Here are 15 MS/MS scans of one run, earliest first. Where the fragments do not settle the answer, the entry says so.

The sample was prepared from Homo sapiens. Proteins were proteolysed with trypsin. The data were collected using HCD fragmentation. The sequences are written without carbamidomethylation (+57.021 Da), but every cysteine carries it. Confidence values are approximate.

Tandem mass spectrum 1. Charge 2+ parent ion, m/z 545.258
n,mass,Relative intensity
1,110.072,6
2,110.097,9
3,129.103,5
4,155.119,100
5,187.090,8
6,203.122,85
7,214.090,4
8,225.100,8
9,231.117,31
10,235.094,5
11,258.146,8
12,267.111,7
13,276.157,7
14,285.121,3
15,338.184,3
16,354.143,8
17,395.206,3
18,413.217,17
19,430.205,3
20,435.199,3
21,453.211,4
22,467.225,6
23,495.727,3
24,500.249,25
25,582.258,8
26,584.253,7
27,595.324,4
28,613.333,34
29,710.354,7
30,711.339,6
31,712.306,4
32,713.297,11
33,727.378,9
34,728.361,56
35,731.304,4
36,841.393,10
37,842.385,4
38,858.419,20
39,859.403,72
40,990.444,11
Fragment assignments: 276.157 is y2 +EK | 413.217 is y3 +H | 500.249 is y4 +S | 613.333 is y5 +L | 728.361 is y6 +N[Deamidated] | 859.403 is y7 +M | 430.205 is y7++ | 990.444 is y8 +M | 495.727 is y8++ | 231.117 is b2 +VM | 129.103 is y1-H2O | 258.146 is y2-H2O | 395.206 is y3-H2O | 595.324 is y5-H2O | 710.354 is y6-H2O | 711.339 is y6-NH3 | 841.393 is y7-H2O | 203.122 is a2 | 225.100 is int SH | 267.111 is int HE | 338.184 is int LSH | 354.143 is int SHE | 453.211 is int N[Deamidated]LSH | 467.225 is int LSHE | 110.072 is imm(H)
Sequences that fit:
1. VMMN[Deamidated]LSHEK - 0.99

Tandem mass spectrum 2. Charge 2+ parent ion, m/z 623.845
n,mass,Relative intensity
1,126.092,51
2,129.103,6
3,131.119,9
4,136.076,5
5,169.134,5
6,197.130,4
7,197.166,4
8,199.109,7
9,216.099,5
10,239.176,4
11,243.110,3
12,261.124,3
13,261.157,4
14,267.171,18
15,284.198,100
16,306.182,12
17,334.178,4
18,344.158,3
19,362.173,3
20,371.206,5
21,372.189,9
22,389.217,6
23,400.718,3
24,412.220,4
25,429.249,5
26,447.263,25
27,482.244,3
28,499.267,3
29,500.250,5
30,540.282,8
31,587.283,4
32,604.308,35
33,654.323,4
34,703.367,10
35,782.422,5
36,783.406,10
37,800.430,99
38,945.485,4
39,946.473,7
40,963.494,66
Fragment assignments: 261.157 is y2 +NK | 389.217 is y3 +Q | 604.308 is y5 +SQ | 800.430 is y7 +PV | 400.718 is y7++ | 963.494 is y8 +Y | 284.198 is b2 +[Acetyl]-LK | 447.263 is b3 +Y | 129.103 is y1-H2O | 371.206 is y3-H2O | 372.189 is y3-NH3 | 499.267 is y4-H2O | 500.250 is y4-NH3 | 587.283 is y5-NH3 | 782.422 is y7-H2O | 783.406 is y7-NH3 | 945.485 is y8-H2O | 946.473 is y8-NH3 | 267.171 is b2-NH3 | 429.249 is b3-H2O | 169.134 is int PV-CO | 197.130 is int PV | 216.099 is int SQ | 243.110 is int QN | 261.124 is int YP | 344.158 is int SQQ | 412.220 is int PVSQ | 540.282 is int PVSQQ | 654.323 is int PVSQQN | 136.076 is imm(Y)
Sequences that fit:
1. [Acetyl]-LKYPVSQQNK - 0.99

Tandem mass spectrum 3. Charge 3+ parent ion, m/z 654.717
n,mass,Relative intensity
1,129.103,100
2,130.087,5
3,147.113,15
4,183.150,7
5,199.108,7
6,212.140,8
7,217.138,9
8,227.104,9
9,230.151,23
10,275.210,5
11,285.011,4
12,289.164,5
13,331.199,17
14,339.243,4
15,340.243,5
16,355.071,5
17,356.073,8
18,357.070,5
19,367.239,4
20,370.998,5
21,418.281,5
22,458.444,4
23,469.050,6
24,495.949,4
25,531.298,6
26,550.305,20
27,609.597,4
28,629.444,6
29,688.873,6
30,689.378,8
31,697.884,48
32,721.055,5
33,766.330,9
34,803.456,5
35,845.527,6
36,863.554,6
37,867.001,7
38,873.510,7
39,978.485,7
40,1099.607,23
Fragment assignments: 147.113 is y1 +K | 275.210 is y2 +K | 629.444 is y5 +QIL | 873.510 is y7 +ED | 1099.607 is y9 +PE | 550.305 is y9++ | 697.884 is y12++ +PPT | 867.001 is y15++ +KPL | 230.151 is b2 +TK | 129.103 is y1-H2O | 130.087 is y1-NH3 | 688.873 is y12-H2O++ | 689.378 is y12-NH3++ | 212.140 is b2-H2O | 845.527 is b8-H2O | 199.108 is int PT | 227.104 is int PE | 339.243 is int KPL
Sequences that fit:
1. TKKPLPPTPEEDQILKK - 0.90

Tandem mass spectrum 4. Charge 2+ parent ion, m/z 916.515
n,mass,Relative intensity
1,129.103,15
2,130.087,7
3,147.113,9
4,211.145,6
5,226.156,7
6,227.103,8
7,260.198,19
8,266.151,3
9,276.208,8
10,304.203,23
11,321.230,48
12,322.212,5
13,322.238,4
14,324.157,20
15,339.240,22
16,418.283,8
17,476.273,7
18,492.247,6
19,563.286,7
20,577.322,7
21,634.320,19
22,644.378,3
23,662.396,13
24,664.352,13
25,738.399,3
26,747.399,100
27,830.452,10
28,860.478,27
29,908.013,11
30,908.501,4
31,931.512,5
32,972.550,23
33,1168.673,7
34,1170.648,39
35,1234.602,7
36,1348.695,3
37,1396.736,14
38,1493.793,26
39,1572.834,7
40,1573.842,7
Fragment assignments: 147.113 is y1 +K | 260.198 is y2 +L | 476.273 is y4 +SE | 577.322 is y5 +T | 664.352 is y6 +S | 860.478 is y8 +PV | 931.512 is y9 +A | 1170.648 is y12 +PAA | 1396.736 is y14 +PE | 1493.793 is y15 +P | 747.399 is y15++ | 226.156 is b2 +KP | 339.240 is b3 +L | 662.396 is b6 +PPE | 972.550 is b10 | 1168.673 is b12 +PV | 1572.834 is b16 | 129.103 is y1-H2O | 130.087 is y1-NH3 | 738.399 is y15-H2O++ | 321.230 is b3-H2O | 322.212 is b3-NH3 | 418.283 is b4-H2O | 644.378 is b6-H2O | 908.013 is p-NH3++ | 211.145 is int PL | 227.103 is int PE | 324.157 is int PPE | 492.247 is int PPEPA | 563.286 is int PPEPAA | 1573.842 is b16 isotope
Sequences that fit:
1. KPLPPEPAAAPVSTSELK - 0.99

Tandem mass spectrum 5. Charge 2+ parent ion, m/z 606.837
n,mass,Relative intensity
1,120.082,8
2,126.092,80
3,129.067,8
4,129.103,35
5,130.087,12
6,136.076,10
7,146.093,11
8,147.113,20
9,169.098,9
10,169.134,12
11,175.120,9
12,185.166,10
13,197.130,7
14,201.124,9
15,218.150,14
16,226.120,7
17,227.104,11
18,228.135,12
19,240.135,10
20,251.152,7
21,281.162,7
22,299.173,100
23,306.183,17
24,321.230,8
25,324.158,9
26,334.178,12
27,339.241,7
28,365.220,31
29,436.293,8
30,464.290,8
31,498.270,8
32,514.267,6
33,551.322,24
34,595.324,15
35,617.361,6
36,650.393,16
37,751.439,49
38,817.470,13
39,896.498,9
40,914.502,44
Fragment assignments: 147.113 is y1 +K | 218.150 is y2 +A | 365.220 is y3 +F | 464.290 is y4 +V | 551.322 is y5 +S | 650.393 is y6 +V | 751.439 is y7 +T | 914.502 is y8 +Y | 299.173 is b3 +[Acetyl]-AGK | 498.270 is b9++ | 129.103 is y1-H2O | 130.087 is y1-NH3 | 201.124 is y2-NH3 | 896.498 is y8-H2O | 281.162 is b3-H2O | 334.178 is int SVF | 120.082 is imm(F) | 136.076 is imm(Y)
Sequences that fit:
1. [Acetyl]-AGKYTVSVFAK - 0.98

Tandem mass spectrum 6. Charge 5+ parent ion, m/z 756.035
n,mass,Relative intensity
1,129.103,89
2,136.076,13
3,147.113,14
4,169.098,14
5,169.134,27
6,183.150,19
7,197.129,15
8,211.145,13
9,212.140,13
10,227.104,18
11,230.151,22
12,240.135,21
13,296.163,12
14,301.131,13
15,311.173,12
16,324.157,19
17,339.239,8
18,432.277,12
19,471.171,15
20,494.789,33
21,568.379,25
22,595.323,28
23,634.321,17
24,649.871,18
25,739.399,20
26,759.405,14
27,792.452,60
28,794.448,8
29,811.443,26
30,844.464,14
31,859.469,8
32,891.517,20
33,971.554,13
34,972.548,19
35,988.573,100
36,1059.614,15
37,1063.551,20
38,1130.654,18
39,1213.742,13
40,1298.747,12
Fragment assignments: 147.113 is y1 +K | 792.452 is y7 | 891.517 is y8 +V | 988.573 is y9 +P | 494.789 is y9++ | 1059.614 is y10 +A | 1130.654 is y11 +A | 1298.747 is y13 +PA | 649.871 is y13++ | 811.443 is y16++ +PPE | 971.554 is y27+++ | 230.151 is b2 +TK | 568.379 is b5 +KPL | 432.277 is b8++ +PPT | 844.464 is b15++ | 972.548 is b17++ +KK | 129.103 is y1-H2O | 859.469 is y17-NH3++ | 212.140 is b2-H2O | 169.098 is int PA | 169.134 is int PV-CO | 183.150 is int PL-CO | 197.129 is int PV | 211.145 is int PL | 227.104 is int PE | 240.135 is int PAA | 296.163 is int PPT | 311.173 is int PAAA | 324.157 is int PPE | 339.239 is int KPL | 471.171 is int PEED
Sequences that fit:
1. TKKPLPPTPEEDQILKKPLPPEPAAAPVSTSELKK with an M+1 precursor - 0.90

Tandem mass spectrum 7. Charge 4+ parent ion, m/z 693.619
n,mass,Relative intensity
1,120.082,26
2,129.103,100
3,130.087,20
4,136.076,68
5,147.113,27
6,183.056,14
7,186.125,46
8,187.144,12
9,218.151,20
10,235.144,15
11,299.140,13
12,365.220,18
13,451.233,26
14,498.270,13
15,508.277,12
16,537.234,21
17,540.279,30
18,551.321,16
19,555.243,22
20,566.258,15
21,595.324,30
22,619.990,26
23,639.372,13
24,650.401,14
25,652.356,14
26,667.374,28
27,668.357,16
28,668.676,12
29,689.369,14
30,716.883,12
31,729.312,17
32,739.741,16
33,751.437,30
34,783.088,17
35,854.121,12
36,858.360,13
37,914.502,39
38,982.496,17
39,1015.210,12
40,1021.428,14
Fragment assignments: 147.113 is y1 +K | 218.151 is y2 +A | 365.220 is y3 +F | 551.321 is y5 +SV | 751.437 is y7 +TV | 914.502 is y8 +Y | 739.741 is y21+++ | 555.243 is b5 | 619.990 is b18+++ | 129.103 is y1-H2O | 130.087 is y1-NH3 | 537.234 is b5-H2O | 186.125 is int GK | 120.082 is imm(F) | 136.076 is imm(Y)
Sequences that fit:
1. [Gln->pyro-Glu]-QEGKEGGFIVRDSSKAGKYTVSVFAK - 0.90
Likely co-fragmented peptide: LSYYEYDFER (2+, m/z 692.81): 451.233 is y3 | 566.258 is y4 | 858.360 is y6 | 1021.428 is y7

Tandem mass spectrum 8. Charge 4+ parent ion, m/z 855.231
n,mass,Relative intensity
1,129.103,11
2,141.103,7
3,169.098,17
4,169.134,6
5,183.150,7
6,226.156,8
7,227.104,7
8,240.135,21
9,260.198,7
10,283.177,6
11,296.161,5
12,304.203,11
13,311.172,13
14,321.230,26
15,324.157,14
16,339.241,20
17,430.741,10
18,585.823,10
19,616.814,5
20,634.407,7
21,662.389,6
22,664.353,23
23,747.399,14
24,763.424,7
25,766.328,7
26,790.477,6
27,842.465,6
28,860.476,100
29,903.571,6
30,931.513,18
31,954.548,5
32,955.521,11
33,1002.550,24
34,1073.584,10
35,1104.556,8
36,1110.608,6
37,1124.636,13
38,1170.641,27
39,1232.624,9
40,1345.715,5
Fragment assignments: 260.198 is y2 +LK | 664.353 is y6 | 763.424 is y7 +V | 931.513 is y9 +AP | 1002.550 is y10 +A | 1073.584 is y11 +A | 1170.641 is y12 +P | 585.823 is y12++ | 747.399 is y15++ +PPE | 226.156 is b2 +KP | 339.241 is b3 +L | 1104.556 is b10 | 1232.624 is b11 +Q | 616.814 is b11++ | 1345.715 is b12 +I | 1124.636 is b20++ | 129.103 is y1-H2O | 321.230 is b3-H2O | 954.548 is b17-NH3++ | 141.103 is int PA-CO | 169.098 is int PA | 227.104 is int PE | 240.135 is int PAA | 296.161 is int PPT | 311.172 is int PAAA | 324.157 is int PPE
Sequences that fit:
1. KPLPPTPEEDQILKKPLPPEPAAAPVSTSELK - 0.90

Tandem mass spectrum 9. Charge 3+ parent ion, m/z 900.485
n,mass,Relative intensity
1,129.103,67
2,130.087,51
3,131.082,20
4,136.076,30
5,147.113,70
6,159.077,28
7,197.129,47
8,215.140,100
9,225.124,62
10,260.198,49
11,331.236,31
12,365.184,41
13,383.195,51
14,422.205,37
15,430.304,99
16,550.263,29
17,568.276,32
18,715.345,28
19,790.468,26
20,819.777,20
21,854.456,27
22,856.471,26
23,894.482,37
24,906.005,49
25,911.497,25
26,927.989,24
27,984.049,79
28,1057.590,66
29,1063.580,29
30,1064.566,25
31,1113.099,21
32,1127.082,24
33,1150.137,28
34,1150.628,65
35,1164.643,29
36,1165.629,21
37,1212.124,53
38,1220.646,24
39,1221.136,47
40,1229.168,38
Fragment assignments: 147.113 is y1 +K | 260.198 is y2 +I | 331.236 is y3 +A | 430.304 is y4 +V | 856.471 is y14++ | 906.005 is y15++ +V | 984.049 is y17++ +GV | 1057.590 is y18++ +F | 1150.137 is y20++ +GQ | 1229.168 is y22++ +GT | 819.777 is y22+++ | 129.103 is y1-H2O | 130.087 is y1-NH3 | 1113.099 is y19-NH3++ | 225.124 is b2-H2O | 383.195 is b4-H2O | 568.276 is b6-H2O | 715.345 is b7-H2O | 1212.124 is b22-NH3++ | 215.140 is a2 | 894.482 is p-H2O+++ | 131.082 is int GT-CO | 159.077 is int GT | 136.076 is imm(Y)
Sequences that fit:
1. ELGTGQFGVVKYGKWRGQYDVAIK - 0.90

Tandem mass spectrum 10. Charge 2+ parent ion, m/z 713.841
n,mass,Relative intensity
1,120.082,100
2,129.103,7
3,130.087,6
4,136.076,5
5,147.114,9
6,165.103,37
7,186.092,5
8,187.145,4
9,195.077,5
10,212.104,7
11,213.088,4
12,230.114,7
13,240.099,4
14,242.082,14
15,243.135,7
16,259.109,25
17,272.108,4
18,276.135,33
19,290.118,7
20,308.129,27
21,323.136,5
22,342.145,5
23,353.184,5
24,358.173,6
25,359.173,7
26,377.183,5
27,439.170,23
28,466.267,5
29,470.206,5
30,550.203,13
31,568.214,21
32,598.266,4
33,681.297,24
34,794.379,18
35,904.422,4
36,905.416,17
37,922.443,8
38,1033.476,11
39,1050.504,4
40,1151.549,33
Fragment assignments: 147.114 is y1 +K | 922.443 is y7 | 1050.504 is y8 +Q | 1151.549 is y9 +T | 276.135 is b2 +FQ | 377.183 is b3 +T | 129.103 is y1-H2O | 130.087 is y1-NH3 | 290.118 is y2-NH3 | 550.203 is y4-NH3 | 905.416 is y7-NH3 | 1033.476 is y8-NH3 | 259.109 is b2-NH3 | 359.173 is b3-H2O | 212.104 is int QT-H2O | 230.114 is int QT | 243.135 is int Q[Deamidated]L | 358.173 is int QTQ | 120.082 is imm(F)
Sequences that fit:
1. FQTQQ[Deamidated]LLEMCK - 0.90

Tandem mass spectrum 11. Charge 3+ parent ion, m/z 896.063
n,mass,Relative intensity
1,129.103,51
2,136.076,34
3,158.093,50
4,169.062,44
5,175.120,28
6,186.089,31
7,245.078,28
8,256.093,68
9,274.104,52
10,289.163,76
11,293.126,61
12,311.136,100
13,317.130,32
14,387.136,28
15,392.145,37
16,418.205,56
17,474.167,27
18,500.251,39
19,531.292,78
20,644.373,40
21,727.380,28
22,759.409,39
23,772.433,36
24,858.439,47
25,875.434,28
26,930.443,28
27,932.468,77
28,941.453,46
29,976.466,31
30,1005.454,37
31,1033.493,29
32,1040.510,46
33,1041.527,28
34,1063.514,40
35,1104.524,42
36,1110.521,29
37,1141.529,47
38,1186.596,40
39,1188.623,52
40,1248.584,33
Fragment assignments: 500.251 is y4 | 727.380 is y6 +NL | 1005.454 is y8 +MM[Oxidation] | 1104.524 is y9 +V | 1033.493 is y17++ | 1141.529 is y19++ +SE | 274.104 is b3 +EGS | 129.103 is y1-H2O | 941.453 is y8-CH4SO | 169.062 is b2-H2O | 256.093 is b3-H2O | 387.136 is b4-H2O | 474.167 is b5-H2O | 392.145 is int DEF
Sequences that fit:
1. EGSMSEDEFIEEAKVMM[Oxidation]NLSHEK - 0.60
2. EGSMSEDEFIEEAKVM[Oxidation]MNLSHEK - 0.25

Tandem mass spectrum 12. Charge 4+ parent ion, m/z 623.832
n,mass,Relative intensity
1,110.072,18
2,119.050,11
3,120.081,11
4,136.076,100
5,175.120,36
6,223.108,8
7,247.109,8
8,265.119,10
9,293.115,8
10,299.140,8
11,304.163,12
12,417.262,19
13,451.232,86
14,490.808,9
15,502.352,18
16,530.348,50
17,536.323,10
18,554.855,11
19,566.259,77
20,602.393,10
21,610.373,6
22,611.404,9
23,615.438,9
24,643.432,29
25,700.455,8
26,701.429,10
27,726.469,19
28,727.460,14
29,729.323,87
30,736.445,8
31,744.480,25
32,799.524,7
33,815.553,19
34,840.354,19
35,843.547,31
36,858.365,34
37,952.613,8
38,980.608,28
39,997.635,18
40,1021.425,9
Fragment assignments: 175.120 is y1 +R | 304.163 is y2 +E | 451.232 is y3 +F | 566.259 is y4 +D | 729.323 is y5 +Y | 858.365 is y6 +E | 1021.425 is y7 +Y | 417.262 is b3 +RLF | 530.348 is b4 +L | 643.432 is b5 +L | 744.480 is b6 +T | 843.547 is b7 +V | 980.608 is b8 +H | 490.808 is b8++ | 554.855 is b9++ +K | 736.445 is b12++ +LSY | 840.354 is y6-H2O | 726.469 is b6-H2O | 602.393 is b10-H2O++ | 502.352 is a4 | 615.438 is a5 | 815.553 is a7 | 952.613 is a8 | 265.119 is int YE-CO | 293.115 is int YE | 110.072 is imm(H) | 120.081 is imm(F) | 136.076 is imm(Y)
Sequences that fit:
1. RLFLLTVHKLSYYEYDFER - 0.99

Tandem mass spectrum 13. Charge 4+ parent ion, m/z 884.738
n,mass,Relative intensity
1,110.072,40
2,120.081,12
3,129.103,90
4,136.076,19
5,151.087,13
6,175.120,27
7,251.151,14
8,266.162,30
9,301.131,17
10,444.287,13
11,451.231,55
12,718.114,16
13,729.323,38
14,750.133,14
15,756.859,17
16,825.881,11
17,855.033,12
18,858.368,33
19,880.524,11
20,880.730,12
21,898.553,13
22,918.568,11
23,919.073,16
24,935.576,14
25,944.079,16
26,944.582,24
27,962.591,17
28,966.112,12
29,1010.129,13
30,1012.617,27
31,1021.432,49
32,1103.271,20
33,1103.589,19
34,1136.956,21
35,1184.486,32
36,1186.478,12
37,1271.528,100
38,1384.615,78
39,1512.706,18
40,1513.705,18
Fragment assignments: 175.120 is y1 +R | 451.231 is y3 +FE | 729.323 is y5 +YD | 858.368 is y6 +E | 1021.432 is y7 +Y | 1184.486 is y8 +Y | 1271.528 is y9 +S | 1384.615 is y10 +L | 1512.706 is y11 +K | 756.859 is y11++ | 944.079 is b16++ | 1012.617 is b17++ +H | 718.114 is b18+++ +K | 935.576 is b16-NH3++ | 266.162 is int HK | 110.072 is imm(H) | 120.081 is imm(F) | 136.076 is imm(Y) | 944.582 is b16++ isotope | 1513.705 is y11 isotope
Sequences that fit:
1. KTSPLNFKKRLFLLTVHKLSYYEYDFER - 0.90

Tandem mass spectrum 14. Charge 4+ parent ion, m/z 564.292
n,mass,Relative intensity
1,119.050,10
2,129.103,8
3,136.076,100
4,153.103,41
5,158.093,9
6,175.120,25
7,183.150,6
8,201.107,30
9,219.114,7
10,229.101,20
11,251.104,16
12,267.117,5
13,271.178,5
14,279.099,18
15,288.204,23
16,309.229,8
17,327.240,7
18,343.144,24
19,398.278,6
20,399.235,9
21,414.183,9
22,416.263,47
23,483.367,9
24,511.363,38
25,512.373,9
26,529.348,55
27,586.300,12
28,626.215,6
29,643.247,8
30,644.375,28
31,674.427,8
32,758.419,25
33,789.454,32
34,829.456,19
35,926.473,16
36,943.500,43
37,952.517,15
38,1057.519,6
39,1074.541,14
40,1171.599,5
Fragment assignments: 175.120 is y1 +R | 288.204 is y2 +L | 416.263 is y3 +Q | 529.348 is y4 +L | 644.375 is y5 +D | 758.419 is y6 +N | 829.456 is y7 +A | 943.500 is y8 +N | 1074.541 is y9 +M | 1171.599 is y10 +P | 586.300 is y10++ | 327.240 is b3 +KVV | 398.278 is b4 +A | 511.363 is b5 +L | 674.427 is b6 +Y | 789.454 is b7 +D | 952.517 is b8 +Y | 158.093 is y1-NH3 | 271.178 is y2-NH3 | 399.235 is y3-NH3 | 926.473 is y8-NH3 | 1057.519 is y9-NH3 | 309.229 is b3-H2O | 483.367 is a5 | 201.107 is int MP-CO | 229.101 is int MP | 251.104 is int YD-CO | 279.099 is int YD | 343.144 is int PMN | 414.183 is int PMNA | 136.076 is imm(Y)
Sequences that fit:
1. KVVALYDYMPMNANDLQLR - 0.99

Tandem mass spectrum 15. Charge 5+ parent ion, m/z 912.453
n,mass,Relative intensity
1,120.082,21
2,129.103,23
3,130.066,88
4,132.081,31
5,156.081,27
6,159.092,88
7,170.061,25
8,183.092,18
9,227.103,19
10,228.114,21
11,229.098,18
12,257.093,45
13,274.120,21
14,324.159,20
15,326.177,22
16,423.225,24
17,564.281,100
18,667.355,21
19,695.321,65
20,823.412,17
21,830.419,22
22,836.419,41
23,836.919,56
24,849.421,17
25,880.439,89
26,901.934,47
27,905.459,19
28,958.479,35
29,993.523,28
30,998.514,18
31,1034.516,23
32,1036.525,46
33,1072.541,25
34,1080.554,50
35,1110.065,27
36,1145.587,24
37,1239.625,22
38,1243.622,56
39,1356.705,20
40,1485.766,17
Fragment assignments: 564.281 is y4 | 695.321 is y5 +M | 823.412 is y6 +K | 880.439 is y7 +G | 993.523 is y8 +L | 1080.554 is y9 +S | 1243.622 is y10 +Y | 1356.705 is y11 +I | 836.419 is y13++ +WE | 901.934 is y14++ +M | 958.479 is y15++ +L | 1036.525 is y17++ +GV | 1110.065 is y18++ +F | 1145.587 is y19++ +A | 274.120 is b2 +WS | 227.103 is int PE | 324.159 is int PPE | 423.225 is int PPEV | 667.355 is int PPEVLM | 120.082 is imm(F) | 159.092 is imm(W) | 836.919 is y13++ isotope
Sequences that fit:
1. WSPPEVLMYSKFSSKSDIWAFGVLMWEIYSLGKMPYER - 0.90